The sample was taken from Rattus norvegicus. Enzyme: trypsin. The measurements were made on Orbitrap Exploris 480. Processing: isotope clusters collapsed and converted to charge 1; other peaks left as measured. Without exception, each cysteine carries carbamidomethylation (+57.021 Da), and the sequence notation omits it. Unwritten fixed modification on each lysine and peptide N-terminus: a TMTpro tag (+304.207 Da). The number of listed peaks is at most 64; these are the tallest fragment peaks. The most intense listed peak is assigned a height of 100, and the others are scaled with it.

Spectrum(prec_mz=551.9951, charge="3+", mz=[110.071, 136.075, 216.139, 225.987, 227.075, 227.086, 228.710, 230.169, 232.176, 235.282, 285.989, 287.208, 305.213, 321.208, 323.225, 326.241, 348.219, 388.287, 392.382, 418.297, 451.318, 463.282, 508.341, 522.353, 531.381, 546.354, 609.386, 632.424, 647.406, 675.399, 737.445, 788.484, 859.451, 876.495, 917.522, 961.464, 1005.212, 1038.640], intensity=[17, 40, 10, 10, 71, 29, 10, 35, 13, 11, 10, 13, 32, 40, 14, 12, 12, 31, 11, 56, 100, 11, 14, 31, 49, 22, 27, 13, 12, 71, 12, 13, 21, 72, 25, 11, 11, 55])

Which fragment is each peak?
451.32 y1, 675.40 b3, 418.30 b1, 305.21 tag ion, 522.35 y2, 609.39 y3, 917.52 b5, 546.35 b2, 788.48 b4, 647.41 a3, 737.45 y4

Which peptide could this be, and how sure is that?
IQELEQSAK
Probability correct: 99%
Next best: n/a

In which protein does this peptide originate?
Vesicle transport protein SEC20 (Bnip1, Q8VHI8), residues 58 to 66.

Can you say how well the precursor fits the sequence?
The m/z should be 551.9938 in theory, so the error is +2.4 ppm.

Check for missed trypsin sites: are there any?
The peptide contains none.

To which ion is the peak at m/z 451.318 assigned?
Peak m/z 451.318 -> y1: the last residue (K), charge 1+.